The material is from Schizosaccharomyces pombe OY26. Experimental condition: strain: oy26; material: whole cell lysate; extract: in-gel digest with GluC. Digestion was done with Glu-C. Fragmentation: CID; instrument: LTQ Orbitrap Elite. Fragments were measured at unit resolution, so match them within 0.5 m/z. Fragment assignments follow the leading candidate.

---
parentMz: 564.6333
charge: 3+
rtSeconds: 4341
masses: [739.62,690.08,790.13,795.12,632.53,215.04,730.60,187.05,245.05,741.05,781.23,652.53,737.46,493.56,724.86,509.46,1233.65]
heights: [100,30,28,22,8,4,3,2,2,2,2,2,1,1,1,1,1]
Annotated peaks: 739.62 -> y14++ | 690.08 -> y13++ | 790.13 -> y15++ | 632.53 -> y12++ | 215.04 -> b2 | 730.60 -> y14-H2O++ | 187.05 -> a2 | 245.05 -> y2
Sequences that fit:
  LTVDFVGVGKKSSEPE, probability 0.90
Mods: none
Calculated mass: 1690.8778 Da
Matched intensity: 84%
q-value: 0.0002
Source protein: Small ribosomal subunit protein RACK1 (cpc2, Q10281)
Taxon: Schizosaccharomyces pombe
Order not fixed by the main ion series: F5-E14, P15-E16